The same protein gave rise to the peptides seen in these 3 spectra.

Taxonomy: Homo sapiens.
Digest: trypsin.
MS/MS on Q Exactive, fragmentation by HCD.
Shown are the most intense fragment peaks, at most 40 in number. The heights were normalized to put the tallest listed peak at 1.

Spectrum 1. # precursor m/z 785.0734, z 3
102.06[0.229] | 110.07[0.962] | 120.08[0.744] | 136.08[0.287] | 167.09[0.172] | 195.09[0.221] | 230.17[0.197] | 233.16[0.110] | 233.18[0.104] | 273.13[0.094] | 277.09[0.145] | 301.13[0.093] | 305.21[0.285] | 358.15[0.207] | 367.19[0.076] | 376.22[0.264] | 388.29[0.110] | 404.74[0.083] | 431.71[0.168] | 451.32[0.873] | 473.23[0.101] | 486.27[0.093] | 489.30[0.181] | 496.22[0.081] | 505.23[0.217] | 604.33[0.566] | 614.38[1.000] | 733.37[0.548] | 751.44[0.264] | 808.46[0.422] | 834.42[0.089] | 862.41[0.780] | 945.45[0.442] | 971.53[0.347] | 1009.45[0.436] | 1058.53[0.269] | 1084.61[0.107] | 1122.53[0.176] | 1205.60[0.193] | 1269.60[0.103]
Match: [TMTpro]-PSDEEM[Oxidation]LFIYGHYK[TMTpro]
P(correct): 99%
Labelled peaks: 102.06 is Imm-E | 110.07 is Imm-H | 120.08 is Imm-F | 136.08 is Imm-Y | 167.09 is internal GH-CO | 195.09 is internal GH | 273.13 is internal HY-CO | 277.09 is internal EM[Oxidation] | 301.13 is internal HY | 305.21 is whole tag | 358.15 is internal YGH | 376.22 is y3++ | 404.74 is y4++ | 451.32 is y1 | 486.27 is y5++ | 489.30 is b2 | 604.33 is b3 | 614.38 is y2 | 733.37 is b4 | 751.44 is y3 | 808.46 is y4 | 834.42 is a5 | 862.41 is b5 | 945.45 is b6-CH4SO | 971.53 is y5 | 1009.45 is b6 | 1058.53 is b7-CH4SO | 1084.61 is y6 | 1122.53 is b7 | 1205.60 is b8-CH4SO | 1269.60 is b8

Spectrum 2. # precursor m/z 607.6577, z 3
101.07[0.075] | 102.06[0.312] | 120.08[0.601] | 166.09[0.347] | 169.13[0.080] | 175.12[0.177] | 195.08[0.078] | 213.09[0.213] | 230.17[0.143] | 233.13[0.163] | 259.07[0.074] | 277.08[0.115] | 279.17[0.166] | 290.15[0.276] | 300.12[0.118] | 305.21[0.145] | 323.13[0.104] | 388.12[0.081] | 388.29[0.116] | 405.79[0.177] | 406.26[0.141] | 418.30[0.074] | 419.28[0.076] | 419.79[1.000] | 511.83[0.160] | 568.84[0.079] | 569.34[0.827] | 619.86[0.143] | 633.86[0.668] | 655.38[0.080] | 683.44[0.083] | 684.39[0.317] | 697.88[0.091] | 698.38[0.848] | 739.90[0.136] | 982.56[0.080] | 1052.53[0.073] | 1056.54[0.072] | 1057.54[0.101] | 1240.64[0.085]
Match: [TMTpro]-TK[TMTpro]PSDEEM[Oxidation]LF
P(correct): 99%
Labelled peaks: 102.06 is Imm-E | 120.08 is Imm-F | 166.09 is y1 | 259.07 is internal EM[Oxidation]-H2O | 277.08 is internal EM[Oxidation] | 279.17 is y2 | 300.12 is internal PSD | 305.21 is whole tag | 406.26 is b1 | 419.79 is b2++ | 511.83 is b4++ | 569.34 is b5++ | 633.86 is b6++ | 698.38 is b7++

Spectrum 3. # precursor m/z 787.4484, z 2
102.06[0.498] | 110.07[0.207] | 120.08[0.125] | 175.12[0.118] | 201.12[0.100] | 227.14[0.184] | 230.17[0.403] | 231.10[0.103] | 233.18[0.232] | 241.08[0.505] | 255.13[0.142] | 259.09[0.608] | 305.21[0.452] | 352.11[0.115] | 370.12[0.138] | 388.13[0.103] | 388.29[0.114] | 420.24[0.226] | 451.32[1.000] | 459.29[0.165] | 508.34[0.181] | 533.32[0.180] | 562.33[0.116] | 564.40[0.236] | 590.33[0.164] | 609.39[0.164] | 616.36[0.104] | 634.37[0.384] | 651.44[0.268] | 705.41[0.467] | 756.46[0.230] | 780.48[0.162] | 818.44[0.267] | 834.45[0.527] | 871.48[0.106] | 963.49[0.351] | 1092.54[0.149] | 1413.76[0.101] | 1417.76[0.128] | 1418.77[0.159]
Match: [TMTpro]-PGMLDFTGK[TMTpro]
P(correct): 99%
Labelled peaks: 120.08 is Imm-F | 305.21 is whole tag | 451.32 is y1 | 459.29 is b2 | 508.34 is y2 | 562.33 is a3 | 590.33 is b3 | 609.39 is y3 | 756.46 is y4 | 818.44 is b5 | 871.48 is y5

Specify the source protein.
Acyl-CoA-binding protein (DBI, P07108).

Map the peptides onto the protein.
TKPSDEEMLF (18-27), PSDEEMLFIYGHYK (20-33), PGMLDFTGK (45-53).

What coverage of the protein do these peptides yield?
They account for 25 of the protein's 87 residues (29%).